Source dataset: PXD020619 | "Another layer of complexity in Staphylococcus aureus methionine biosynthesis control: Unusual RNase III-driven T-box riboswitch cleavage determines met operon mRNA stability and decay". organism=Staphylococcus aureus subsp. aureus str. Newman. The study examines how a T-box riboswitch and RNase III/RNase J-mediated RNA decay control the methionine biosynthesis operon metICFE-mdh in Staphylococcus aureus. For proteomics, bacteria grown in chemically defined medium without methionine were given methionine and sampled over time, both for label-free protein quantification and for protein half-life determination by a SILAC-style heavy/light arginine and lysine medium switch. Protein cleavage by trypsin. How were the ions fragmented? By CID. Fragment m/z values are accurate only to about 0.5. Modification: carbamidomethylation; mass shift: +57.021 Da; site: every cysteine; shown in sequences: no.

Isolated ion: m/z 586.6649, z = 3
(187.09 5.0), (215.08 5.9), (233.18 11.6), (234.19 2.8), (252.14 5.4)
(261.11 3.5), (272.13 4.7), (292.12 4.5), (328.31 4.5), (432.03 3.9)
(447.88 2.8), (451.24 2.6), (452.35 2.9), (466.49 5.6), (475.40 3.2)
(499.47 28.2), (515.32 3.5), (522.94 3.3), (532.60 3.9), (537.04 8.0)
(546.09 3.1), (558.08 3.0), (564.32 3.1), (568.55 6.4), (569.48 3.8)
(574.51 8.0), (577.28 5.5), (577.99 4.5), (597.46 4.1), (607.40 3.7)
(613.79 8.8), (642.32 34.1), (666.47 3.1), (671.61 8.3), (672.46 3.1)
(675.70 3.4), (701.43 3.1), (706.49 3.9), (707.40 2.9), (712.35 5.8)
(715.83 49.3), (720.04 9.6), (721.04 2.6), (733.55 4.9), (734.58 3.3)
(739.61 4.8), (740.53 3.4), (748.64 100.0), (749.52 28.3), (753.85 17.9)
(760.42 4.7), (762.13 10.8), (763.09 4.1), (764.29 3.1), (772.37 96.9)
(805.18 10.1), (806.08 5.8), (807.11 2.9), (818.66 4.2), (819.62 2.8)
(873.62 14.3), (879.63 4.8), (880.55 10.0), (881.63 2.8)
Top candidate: TLLFGPMK[+8.0142]PVGLEDPK[+8.0142] 99%
Monoisotopic mass: 1756.9768 Da
Mass error: -2.2 ppm
Matched intensity: 37%
Backbone bonds with an ion: 7 of 15
Species: Staphylococcus aureus
Precursor neutral mass: 1756.973 Da
Residues the ladder does not order: T1-L2, P6-M7, K8-V10, G11-D14, P15-K16
Annotation: 215.08 [b2], 252.14 [y2], 328.31 [b3], 475.40 [b4], 613.79 [y11²⁺], 642.32 [y12²⁺], 666.47 [y6], 715.83 [y13²⁺], 753.85 [b14²⁺], 760.42 [b7], 772.37 [y14²⁺]